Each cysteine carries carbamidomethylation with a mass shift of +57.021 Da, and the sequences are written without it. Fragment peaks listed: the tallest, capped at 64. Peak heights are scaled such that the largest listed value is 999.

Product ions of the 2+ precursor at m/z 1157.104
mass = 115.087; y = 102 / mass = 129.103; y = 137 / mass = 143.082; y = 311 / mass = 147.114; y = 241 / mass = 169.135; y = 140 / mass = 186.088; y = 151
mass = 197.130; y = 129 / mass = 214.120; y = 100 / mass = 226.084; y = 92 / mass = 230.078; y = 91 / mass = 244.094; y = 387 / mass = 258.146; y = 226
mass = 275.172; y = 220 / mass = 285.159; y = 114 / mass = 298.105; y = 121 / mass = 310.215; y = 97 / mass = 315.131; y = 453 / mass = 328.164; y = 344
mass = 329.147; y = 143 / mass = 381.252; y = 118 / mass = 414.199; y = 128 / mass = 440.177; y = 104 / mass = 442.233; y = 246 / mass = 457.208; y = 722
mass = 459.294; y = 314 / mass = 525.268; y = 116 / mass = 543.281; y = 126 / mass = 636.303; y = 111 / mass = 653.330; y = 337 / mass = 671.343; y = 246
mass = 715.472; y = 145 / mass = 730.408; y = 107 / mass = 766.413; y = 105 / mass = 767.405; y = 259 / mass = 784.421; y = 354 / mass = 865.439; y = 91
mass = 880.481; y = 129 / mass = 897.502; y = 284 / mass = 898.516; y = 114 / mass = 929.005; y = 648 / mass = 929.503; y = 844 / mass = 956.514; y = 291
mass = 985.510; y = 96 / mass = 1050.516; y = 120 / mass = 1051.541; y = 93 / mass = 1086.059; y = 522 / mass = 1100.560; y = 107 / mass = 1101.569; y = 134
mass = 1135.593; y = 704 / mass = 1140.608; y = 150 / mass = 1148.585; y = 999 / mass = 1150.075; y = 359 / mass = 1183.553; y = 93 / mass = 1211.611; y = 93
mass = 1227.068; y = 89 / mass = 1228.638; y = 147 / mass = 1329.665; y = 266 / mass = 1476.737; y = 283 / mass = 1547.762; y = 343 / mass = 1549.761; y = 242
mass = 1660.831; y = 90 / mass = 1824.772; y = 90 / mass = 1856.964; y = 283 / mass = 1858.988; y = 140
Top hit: [+43.0058]-VANEPVLAFTQGSPERDALQK
Estimated probability: 99%
Protein: Delta-1-pyrroline-5-carboxylate dehydrogenase, mitochondrial (ALDH4A1, P30038)
Taxon: Homo sapiens
Residues whose order the peaks leave open: G12-S13, P14-E15, R16-D17, A18-L19
Annotation:
mass = 115.087; y = 102; assignment = a1 / mass = 129.103; y = 137; assignment = y1-H2O / mass = 143.082; y = 311; assignment = b1 / mass = 147.114; y = 241; assignment = y1 / mass = 169.135; y = 140; assignment = int PV-CO / mass = 186.088; y = 151; assignment = int AN
mass = 197.130; y = 129; assignment = int PV / mass = 214.120; y = 100; assignment = b2 / mass = 226.084; y = 92; assignment = int NE-H2O / mass = 230.078; y = 91; assignment = unknown / mass = 244.094; y = 387; assignment = int NE / mass = 258.146; y = 226; assignment = y2-NH3
mass = 275.172; y = 220; assignment = y2 / mass = 285.159; y = 114; assignment = unknown / mass = 298.105; y = 121; assignment = unknown / mass = 310.215; y = 97; assignment = int PVL / mass = 315.131; y = 453; assignment = int ANE / mass = 328.164; y = 344; assignment = b3
mass = 329.147; y = 143; assignment = unknown / mass = 381.252; y = 118; assignment = int PVLA / mass = 414.199; y = 128; assignment = unknown / mass = 440.177; y = 104; assignment = b4-NH3 / mass = 442.233; y = 246; assignment = unknown / mass = 457.208; y = 722; assignment = b4
mass = 459.294; y = 314; assignment = y4 / mass = 525.268; y = 116; assignment = unknown / mass = 543.281; y = 126; assignment = unknown / mass = 636.303; y = 111; assignment = b6-NH3 / mass = 653.330; y = 337; assignment = b6 / mass = 671.343; y = 246; assignment = unknown
mass = 715.472; y = 145; assignment = unknown / mass = 730.408; y = 107; assignment = y6 / mass = 766.413; y = 105; assignment = b7 / mass = 767.405; y = 259; assignment = unknown / mass = 784.421; y = 354; assignment = unknown / mass = 865.439; y = 91; assignment = unknown
mass = 880.481; y = 129; assignment = y16²⁺ / mass = 897.502; y = 284; assignment = unknown / mass = 898.516; y = 114; assignment = unknown / mass = 929.005; y = 648; assignment = y17²⁺ / mass = 929.503; y = 844; assignment = y17²⁺ iso1 / mass = 956.514; y = 291; assignment = y8
mass = 985.510; y = 96; assignment = unknown / mass = 1050.516; y = 120; assignment = unknown / mass = 1051.541; y = 93; assignment = unknown / mass = 1086.059; y = 522; assignment = y20²⁺ / mass = 1100.560; y = 107; assignment = y10 / mass = 1101.569; y = 134; assignment = y10 iso1
mass = 1135.593; y = 704; assignment = unknown / mass = 1140.608; y = 150; assignment = unknown / mass = 1148.585; y = 999; assignment = prec-NH3²⁺ / mass = 1150.075; y = 359; assignment = unknown / mass = 1183.553; y = 93; assignment = unknown / mass = 1211.611; y = 93; assignment = y11-NH3
mass = 1227.068; y = 89; assignment = unknown / mass = 1228.638; y = 147; assignment = y11 / mass = 1329.665; y = 266; assignment = y12 / mass = 1476.737; y = 283; assignment = y13 / mass = 1547.762; y = 343; assignment = y14 / mass = 1549.761; y = 242; assignment = unknown
mass = 1660.831; y = 90; assignment = unknown / mass = 1824.772; y = 90; assignment = unknown / mass = 1856.964; y = 283; assignment = y17 / mass = 1858.988; y = 140; assignment = unknown

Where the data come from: The sample originates from Homo sapiens. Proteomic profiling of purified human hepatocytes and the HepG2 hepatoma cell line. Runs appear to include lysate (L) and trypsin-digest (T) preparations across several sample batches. Proteins were cut into peptides with trypsin. Tandem mass spectra were obtained by HCD.